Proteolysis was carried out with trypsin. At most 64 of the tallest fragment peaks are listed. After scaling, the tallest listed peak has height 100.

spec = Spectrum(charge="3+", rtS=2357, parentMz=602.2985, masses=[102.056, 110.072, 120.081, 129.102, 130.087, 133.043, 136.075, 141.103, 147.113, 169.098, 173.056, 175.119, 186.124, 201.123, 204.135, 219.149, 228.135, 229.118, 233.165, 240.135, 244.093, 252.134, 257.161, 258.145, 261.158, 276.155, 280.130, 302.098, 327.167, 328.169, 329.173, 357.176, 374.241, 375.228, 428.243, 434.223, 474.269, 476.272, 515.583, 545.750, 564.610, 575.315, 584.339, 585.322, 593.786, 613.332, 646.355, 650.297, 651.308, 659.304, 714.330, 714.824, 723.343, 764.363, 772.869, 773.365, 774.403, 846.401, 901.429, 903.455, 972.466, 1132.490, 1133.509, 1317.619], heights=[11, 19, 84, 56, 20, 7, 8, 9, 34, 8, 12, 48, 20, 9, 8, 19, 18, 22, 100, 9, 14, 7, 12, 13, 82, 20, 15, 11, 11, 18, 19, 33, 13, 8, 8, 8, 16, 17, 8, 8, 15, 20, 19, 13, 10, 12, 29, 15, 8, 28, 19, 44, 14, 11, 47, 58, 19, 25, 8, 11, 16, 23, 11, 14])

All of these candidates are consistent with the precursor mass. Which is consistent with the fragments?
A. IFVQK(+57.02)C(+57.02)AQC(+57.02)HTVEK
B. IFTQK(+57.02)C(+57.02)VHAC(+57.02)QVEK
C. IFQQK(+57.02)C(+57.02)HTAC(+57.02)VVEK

Best fit: A
The number of matched b and y ions is 15 for A, 6 for B and 6 for C.

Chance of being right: 0.90
Peak labels: {"y1": 147.113, "y2": 276.155, "y3": 375.228, "y4": 476.272, "y5": 613.332, "y6": 773.365, "y7": 901.429, "y8": 972.466, "y9": 1132.490, "y10": 1317.619, "y10++": 659.304, "y11++": 723.343, "y12++": 772.869, "y12+++": 515.583, "y13++": 846.401, "y13+++": 564.610, "b2": 261.158, "y1-H2O": 129.102, "y1-NH3": 130.087, "y2-H2O": 258.145, "y10-H2O++": 650.297, "y11-H2O++": 714.330, "y11-NH3++": 714.824, "y12-NH3++": 764.363, "a2": 233.165, "TV internal": 201.123, "VQ internal": 228.135, "VE internal": 229.118, "imm. E": 102.056, "imm. H": 110.072, "imm. F": 120.081, "imm. C(cam)": 133.043}